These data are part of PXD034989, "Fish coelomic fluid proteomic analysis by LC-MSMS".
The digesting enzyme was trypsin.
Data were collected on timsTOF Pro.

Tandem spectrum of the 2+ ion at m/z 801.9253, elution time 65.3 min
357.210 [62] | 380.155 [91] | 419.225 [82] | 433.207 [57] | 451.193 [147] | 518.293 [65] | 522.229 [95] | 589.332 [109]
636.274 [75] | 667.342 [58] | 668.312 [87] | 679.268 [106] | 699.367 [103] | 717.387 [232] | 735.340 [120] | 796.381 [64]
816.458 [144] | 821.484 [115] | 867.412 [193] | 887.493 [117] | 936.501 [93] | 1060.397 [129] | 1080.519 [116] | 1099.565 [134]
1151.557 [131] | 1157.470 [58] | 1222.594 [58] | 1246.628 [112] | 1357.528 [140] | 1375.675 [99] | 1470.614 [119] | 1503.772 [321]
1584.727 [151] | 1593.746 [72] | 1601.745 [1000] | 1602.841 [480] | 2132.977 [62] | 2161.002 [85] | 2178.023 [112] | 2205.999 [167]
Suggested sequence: VKEFYDYDIALVK
How sure: 99%
Modifications: none; Molecular formula: C77H115N15O22; Calculated mass: 1601.8341 Da; Precursor error: +1.2 ppm; Bonds covered: 6 of 12; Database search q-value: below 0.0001; Observed mass: 1601.836 Da; Order taken from the database: Y7-K13
Annotated peaks:
mz,ion
357.210,b3
667.342,b5
821.484,y7
936.501,y8
1099.565,y9
1246.628,y10
1375.675,y11
1503.772,y12
1602.841,parent